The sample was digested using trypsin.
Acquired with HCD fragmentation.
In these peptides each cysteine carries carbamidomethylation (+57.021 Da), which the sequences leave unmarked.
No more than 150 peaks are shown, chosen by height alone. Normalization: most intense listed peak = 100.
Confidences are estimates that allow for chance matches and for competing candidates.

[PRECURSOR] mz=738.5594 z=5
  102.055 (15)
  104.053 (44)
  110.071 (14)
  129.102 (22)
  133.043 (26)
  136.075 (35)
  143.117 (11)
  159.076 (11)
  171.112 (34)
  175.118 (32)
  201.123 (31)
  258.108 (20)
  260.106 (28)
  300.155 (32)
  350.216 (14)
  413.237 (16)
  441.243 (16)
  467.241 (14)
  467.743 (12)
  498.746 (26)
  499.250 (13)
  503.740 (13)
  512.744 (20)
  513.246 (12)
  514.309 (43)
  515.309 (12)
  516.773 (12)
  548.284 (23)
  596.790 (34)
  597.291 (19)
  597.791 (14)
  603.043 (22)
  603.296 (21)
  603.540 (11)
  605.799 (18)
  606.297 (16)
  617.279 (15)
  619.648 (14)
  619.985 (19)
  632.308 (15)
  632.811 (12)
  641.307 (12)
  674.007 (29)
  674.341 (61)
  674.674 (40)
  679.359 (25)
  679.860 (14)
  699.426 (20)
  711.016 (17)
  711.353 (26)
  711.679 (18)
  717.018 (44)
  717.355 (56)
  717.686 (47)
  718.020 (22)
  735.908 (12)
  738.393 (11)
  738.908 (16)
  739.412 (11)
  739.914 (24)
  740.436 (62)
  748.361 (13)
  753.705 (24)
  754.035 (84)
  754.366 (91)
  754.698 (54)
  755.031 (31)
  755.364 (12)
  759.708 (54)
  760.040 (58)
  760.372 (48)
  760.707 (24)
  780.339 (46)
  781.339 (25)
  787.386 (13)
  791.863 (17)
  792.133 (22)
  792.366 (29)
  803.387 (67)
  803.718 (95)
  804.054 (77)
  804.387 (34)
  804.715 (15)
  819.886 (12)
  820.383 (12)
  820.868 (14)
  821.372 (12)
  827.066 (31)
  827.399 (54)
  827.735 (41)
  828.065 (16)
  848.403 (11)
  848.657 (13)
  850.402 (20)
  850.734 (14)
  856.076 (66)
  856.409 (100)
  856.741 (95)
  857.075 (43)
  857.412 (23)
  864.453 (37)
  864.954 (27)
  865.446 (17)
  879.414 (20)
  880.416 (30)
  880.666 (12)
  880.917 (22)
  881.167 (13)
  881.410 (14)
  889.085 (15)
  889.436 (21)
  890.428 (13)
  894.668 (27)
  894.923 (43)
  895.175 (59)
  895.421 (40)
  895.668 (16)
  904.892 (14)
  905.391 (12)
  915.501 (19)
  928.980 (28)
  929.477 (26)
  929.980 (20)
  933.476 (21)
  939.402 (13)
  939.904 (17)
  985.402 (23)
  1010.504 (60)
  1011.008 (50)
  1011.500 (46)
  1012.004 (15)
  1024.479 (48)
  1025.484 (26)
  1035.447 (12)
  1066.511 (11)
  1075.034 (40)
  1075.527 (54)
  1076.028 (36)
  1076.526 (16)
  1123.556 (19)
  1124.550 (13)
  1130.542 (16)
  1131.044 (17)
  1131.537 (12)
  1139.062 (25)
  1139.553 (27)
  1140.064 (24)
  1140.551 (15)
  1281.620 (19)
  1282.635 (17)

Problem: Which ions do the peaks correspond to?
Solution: 175.118 y1 +R, 514.309 y5, 699.426 y7 +GK, 350.216 y7^2, 915.501 y9 +SE, 679.359 y13^2, 735.908 y14^2 +L, 928.980 y17^2 +EEQ, 619.648 y17^3, 1010.504 y18^2 +Y, 674.007 y18^3, 1075.034 y19^2 +E, 717.018 y19^3, 1139.062 y20^2 +Q, 759.708 y20^3, 803.387 y21^3 +M, 827.066 y22^3 +A, 856.076 y23^3 +S, 889.085 y24^3 +V, 1130.542 y30^3, 171.112 b2 +LG, 300.155 b3 +E, 413.237 b4 +L, 864.453 b8, 1024.479 b9 +C, 512.744 b9^2, 1123.556 b10 +V, 605.799 b11^2 +S, 1281.620 b12 +A, 641.307 b12^2, 1066.511 y19-17^2, 503.740 b9-18^2, 596.790 b11-18^2, 632.308 b12-18^2, 143.117 a2, 159.076 internal SA, 258.108 internal QE, 260.106 internal CV, 102.055 E immonium, 104.053 M immonium, 110.071 H immonium, 133.043 C(cam) immonium, 136.075 Y immonium, 513.246 b9^2 iso1, 515.309 y5 iso1, 597.291 b11-18^2 iso1, 597.791 b11-18^2 iso2, 606.297 b11^2 iso1, 619.985 y17^3 iso1, 632.811 b12-18^2 iso1, 674.341 y18^3 iso1, 674.674 y18^3 iso2, 679.860 y13^2 iso1, 717.355 y19^3 iso1, 717.686 y19^3 iso2, 718.020 y19^3 iso3, 760.040 y20^3 iso1, 760.372 y20^3 iso2, 760.707 y20^3 iso3, 803.718 y21^3 iso1, 804.054 y21^3 iso2, 804.387 y21^3 iso3, 827.399 y22^3 iso1, 827.735 y22^3 iso2, 828.065 y22^3 iso3, 856.409 y23^3 iso1, 856.741 y23^3 iso2, 857.075 y23^3 iso3, 929.477 y17^2 iso1, 929.980 y17^2 iso2, 1011.008 y18^2 iso1, 1025.484 b9 iso1, 1075.527 y19^2 iso1, 1076.028 y19^2 iso2, 1076.526 y19^2 iso3, 1124.550 b10 iso1

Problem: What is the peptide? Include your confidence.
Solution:
* LGELIHNSCVSAMQEYEEQLKENASEGKGPGKR (prob. 0.99)